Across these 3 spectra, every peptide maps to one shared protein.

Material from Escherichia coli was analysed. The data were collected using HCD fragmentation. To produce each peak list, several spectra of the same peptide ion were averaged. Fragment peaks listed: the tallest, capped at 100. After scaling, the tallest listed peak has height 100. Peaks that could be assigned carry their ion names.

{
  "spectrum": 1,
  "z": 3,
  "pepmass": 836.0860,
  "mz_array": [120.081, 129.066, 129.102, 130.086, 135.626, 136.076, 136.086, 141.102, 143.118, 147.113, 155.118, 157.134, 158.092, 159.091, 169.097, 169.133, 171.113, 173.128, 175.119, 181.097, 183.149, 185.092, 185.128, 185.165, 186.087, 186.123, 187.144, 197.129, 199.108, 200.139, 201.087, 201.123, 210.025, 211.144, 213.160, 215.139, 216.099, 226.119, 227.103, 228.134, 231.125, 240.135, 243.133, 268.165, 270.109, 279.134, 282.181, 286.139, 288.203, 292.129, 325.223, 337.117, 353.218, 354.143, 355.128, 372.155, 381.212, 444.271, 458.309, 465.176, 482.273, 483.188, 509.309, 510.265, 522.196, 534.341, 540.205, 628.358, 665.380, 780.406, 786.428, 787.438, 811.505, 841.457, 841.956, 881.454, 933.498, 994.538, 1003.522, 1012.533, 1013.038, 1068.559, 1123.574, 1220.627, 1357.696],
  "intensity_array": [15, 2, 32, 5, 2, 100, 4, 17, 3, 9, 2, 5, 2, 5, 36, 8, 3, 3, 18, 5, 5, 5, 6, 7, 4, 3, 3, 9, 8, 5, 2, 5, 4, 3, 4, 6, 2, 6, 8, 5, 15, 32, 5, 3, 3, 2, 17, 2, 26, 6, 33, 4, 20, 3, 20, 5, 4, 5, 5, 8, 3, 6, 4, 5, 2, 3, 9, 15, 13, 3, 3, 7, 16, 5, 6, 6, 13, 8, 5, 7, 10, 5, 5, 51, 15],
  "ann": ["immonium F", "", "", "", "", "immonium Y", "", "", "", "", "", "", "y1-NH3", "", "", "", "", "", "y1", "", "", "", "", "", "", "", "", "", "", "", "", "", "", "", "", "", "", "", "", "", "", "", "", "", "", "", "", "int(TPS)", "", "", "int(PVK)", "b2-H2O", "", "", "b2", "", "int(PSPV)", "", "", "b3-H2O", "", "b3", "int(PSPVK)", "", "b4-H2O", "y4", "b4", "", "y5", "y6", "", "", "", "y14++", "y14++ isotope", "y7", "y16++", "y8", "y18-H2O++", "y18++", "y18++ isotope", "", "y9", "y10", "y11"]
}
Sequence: [Formyl]-YYQGTPSPVKHPELTDMVIFR
Reliability: 99%

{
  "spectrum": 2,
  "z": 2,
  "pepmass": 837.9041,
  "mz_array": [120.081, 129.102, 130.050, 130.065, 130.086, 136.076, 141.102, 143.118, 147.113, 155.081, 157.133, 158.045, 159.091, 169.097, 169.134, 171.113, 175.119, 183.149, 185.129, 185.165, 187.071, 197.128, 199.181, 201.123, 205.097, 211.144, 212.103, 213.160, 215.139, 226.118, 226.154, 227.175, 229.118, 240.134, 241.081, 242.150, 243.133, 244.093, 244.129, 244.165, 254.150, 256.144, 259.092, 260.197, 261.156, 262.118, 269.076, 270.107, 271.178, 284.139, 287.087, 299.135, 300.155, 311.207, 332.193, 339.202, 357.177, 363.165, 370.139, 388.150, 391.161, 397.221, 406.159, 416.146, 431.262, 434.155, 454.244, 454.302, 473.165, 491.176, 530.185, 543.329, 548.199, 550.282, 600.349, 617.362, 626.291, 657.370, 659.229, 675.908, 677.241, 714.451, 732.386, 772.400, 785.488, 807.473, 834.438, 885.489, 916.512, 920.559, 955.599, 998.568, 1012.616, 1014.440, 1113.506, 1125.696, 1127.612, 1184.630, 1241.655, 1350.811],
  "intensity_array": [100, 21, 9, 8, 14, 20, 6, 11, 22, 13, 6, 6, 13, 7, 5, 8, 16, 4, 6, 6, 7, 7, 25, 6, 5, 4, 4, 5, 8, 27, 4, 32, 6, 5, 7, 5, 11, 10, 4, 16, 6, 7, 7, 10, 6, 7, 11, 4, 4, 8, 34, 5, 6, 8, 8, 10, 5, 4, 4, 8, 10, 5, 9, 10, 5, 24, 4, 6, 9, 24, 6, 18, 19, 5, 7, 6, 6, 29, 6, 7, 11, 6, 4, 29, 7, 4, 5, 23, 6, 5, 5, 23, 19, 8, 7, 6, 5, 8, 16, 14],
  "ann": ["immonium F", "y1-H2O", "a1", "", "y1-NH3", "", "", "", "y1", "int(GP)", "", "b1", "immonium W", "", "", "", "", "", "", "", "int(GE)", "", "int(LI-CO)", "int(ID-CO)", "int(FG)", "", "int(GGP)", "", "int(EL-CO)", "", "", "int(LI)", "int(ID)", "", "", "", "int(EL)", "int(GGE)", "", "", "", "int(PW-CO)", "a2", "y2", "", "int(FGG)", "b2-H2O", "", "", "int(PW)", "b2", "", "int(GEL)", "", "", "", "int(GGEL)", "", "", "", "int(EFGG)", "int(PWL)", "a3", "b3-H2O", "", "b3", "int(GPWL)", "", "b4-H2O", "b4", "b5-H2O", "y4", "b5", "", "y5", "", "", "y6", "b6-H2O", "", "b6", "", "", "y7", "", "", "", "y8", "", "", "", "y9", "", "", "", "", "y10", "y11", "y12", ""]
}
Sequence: [Formyl]-EEFGGELIDGGPWLK
Reliability: 99%

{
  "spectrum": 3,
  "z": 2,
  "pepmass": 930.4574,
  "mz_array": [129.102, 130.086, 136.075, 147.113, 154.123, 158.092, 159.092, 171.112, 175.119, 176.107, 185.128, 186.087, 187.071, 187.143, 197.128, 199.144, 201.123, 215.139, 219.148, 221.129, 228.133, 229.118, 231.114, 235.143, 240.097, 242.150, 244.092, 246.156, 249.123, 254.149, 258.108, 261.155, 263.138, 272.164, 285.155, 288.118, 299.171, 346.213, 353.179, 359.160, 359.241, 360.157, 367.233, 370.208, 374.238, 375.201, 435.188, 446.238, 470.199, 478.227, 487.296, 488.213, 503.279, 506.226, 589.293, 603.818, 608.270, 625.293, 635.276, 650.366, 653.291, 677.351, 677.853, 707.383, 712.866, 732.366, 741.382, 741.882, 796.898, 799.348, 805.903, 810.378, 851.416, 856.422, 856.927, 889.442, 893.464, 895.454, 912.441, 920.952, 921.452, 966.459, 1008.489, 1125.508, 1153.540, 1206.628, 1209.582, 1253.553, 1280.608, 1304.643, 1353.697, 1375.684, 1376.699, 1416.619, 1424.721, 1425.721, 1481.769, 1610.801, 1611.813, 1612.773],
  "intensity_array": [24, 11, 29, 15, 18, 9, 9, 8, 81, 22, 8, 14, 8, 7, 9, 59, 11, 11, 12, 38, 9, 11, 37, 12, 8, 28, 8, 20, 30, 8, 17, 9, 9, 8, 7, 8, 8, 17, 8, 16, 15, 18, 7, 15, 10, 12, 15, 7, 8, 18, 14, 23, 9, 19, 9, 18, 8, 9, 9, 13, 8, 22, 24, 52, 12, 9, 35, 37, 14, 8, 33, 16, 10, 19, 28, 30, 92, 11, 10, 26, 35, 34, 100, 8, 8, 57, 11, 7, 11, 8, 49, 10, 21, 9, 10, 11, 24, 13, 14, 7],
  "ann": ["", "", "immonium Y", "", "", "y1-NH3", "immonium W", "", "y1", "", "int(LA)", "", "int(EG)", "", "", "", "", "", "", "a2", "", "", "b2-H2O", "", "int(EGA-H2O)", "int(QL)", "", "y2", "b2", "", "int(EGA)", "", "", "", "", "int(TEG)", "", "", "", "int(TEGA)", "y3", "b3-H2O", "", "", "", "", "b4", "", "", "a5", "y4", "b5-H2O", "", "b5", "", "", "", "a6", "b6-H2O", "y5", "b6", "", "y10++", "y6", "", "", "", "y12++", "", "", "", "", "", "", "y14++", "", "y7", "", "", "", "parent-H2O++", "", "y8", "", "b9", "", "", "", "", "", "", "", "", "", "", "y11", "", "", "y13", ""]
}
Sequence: FTEGAFK[Propionamide]DWGYQLAR
Reliability: 99%

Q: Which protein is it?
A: Isocitrate dehydrogenase [NADP] (icd, P08200).

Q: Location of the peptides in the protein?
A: YYQGTPSPVKHPELTDMVIFR (133-153), FTEGAFKDWGYQLAR (236-250), EEFGGELIDGGPWLK (251-265).

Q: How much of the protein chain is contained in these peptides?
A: 12% coverage, from 51 of 416 residues.